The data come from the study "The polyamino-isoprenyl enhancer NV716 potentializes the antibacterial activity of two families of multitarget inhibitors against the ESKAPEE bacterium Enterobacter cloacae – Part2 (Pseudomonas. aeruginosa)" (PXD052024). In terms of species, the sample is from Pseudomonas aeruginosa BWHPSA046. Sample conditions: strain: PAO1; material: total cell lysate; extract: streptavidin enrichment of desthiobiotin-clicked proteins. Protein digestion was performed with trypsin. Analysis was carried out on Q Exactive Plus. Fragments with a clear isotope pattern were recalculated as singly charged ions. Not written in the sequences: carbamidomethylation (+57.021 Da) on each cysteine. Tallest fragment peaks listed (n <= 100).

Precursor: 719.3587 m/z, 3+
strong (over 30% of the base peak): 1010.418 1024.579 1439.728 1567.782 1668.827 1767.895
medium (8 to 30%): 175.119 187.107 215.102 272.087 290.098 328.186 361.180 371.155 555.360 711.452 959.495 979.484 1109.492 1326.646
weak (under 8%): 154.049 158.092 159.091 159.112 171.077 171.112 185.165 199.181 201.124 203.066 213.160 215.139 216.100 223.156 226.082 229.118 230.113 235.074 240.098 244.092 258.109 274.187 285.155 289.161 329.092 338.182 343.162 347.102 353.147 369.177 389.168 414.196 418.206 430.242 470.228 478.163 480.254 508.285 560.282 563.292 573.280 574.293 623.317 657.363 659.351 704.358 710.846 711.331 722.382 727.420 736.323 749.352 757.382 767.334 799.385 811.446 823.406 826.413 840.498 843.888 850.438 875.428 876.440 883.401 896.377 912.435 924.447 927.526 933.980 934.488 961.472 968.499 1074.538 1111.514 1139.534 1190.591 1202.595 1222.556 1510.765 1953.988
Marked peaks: 175.119 y1 +R | 361.180 y3 +AD | 912.435 y8 | 563.292 y10^2 +GR | 1326.646 y12 +SN | 1439.728 y13 +I | 1510.765 y14 +A | 1567.782 y15 +G | 1668.827 y16 +T | 1767.895 y17 +V | 1953.988 y19 +SV | 203.066 b2 +SD | 290.098 b3 +S | 389.168 b4 +V | 933.980 b19^2 | 158.092 y1-17 | 826.413 y16-17^2 | 968.499 y19-18^2 | 272.087 b3-18 | 371.155 b4-18 | 470.228 b5-18 | 159.112 SV-28 internal | 187.107 SV internal | 201.124 VT internal | 230.113 TGA internal | 934.488 b19^2 13C
Peptide matches:
- SDSVVTGAISNGRPELPDADR: firm
Modified residues: none | Precursor error: +1.7 ppm | Bonds covered: 13 of 20 | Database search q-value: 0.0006 | Stretches of unproven order: S1-D2, S10-N11, G12-R13, P14-D18